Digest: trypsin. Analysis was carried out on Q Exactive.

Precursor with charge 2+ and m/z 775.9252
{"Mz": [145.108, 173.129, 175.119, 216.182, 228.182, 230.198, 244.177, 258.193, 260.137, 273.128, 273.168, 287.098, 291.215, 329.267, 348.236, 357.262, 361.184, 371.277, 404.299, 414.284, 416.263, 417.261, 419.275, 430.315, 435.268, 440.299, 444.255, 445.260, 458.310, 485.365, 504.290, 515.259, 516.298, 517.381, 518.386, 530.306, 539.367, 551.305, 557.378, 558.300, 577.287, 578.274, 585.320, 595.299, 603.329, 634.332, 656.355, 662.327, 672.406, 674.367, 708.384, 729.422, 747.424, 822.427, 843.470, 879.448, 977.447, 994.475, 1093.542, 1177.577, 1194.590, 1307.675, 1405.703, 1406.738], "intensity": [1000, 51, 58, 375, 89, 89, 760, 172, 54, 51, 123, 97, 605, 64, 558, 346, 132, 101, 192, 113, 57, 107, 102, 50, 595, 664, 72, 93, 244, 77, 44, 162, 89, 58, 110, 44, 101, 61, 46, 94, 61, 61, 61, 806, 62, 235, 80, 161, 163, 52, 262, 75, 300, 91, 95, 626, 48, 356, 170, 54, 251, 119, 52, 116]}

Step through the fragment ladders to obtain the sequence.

Charge 2+ and m/z 775.9252 put the neutral mass of the precursor at 1549.836 Da.

y ladder as read from the C-terminus, with water plus a proton (19.018) as the base:
y1 291.215: +272.197 = K(+144.10)
y2 348.236: +57.021 = G
y3 435.268: +87.032 = S
y4 595.299: +160.031 = C(+57.02)
y5 708.384: +113.085 = L/I
y6 822.427: +114.043 = N
y7 879.448: +57.021 = G
y8 994.475: +115.027 = D
y9 1093.542: +99.067 = V
y10 1194.590: +101.048 = T
y11 1307.675: +113.085 = L/I
From the end of the y ladder to the whole peptide (MH+): 243.17 = V with the terminal +144.10

From a start of one proton (1.007), the b ions read from the N-terminal end:
b1 244.177: +243.170 = V with the terminal +144.10
b2 357.262: +113.085 = L/I
b3 458.310: +101.048 = T
b4 557.378: +99.068 = V
b5 672.406: +115.028 = D
b6 729.422: +57.016 = G
b7 843.470: +114.048 = N

The matched sequence, (+144.10)-VITVDGNIC(+57.02)SGK(+144.10), has a theoretical mass of 1549.838 Da. These steps cannot tell L from I.

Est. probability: 0.99
Annotation:
145.108 → intact tag
216.182 → a1
244.177 → b1
287.098 → int(DGN)
291.215 → y1
329.267 → a2
348.236 → y2
357.262 → b2
417.261 → y3-H2O
430.315 → a3
435.268 → y3
440.299 → b3-H2O
458.310 → b3
539.367 → b4-H2O
557.378 → b4
577.287 → y4-H2O
578.274 → y4-NH3
595.299 → y4
672.406 → b5
708.384 → y5
729.422 → b6
822.427 → y6
843.470 → b7
879.448 → y7
977.447 → y8-NH3
994.475 → y8
1093.542 → y9
1194.590 → y10
1307.675 → y11